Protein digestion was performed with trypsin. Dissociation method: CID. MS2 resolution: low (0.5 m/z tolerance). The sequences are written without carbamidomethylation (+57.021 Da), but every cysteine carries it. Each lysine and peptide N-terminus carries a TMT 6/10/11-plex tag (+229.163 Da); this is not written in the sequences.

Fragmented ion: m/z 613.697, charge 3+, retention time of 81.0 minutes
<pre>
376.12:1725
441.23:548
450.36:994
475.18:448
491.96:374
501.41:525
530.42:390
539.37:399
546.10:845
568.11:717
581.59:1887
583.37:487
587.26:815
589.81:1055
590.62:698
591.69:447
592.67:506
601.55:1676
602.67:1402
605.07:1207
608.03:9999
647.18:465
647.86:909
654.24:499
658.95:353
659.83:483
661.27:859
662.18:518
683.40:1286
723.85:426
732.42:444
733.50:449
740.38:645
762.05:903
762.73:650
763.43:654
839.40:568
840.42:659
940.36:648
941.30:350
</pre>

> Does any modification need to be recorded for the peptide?
Modifications to report: none.

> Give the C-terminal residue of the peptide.
Lysine, i.e. K.

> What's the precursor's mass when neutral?
Multiplying (m/z − 1.00728) by 3 gives a neutral mass of 1838.069 Da.

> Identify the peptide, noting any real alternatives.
{"SPNVLVTHTDAVK": "99%"}

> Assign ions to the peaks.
[(376.12, "y(1)"), (475.18, "y(2)"), (546.10, "y(3)"), (661.27, "y(4)"), (450.36, "y(6)^2"), (762.05, "y(12)^2"), (740.38, "b(5)"), (839.40, "b(6)"), (940.36, "b(7)"), (539.37, "b(8)^2"), (589.81, "b(9)^2"), (732.42, "b(12)^2"), (941.30, "b(7) 13C")]

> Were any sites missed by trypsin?
The peptide contains none.

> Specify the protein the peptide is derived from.
Mitogen-activated protein kinase kinase kinase 13 (MAP3K13, O43283, Homo sapiens), residues 282 to 294; the same sequence is also encoded elsewhere (other genes: 1).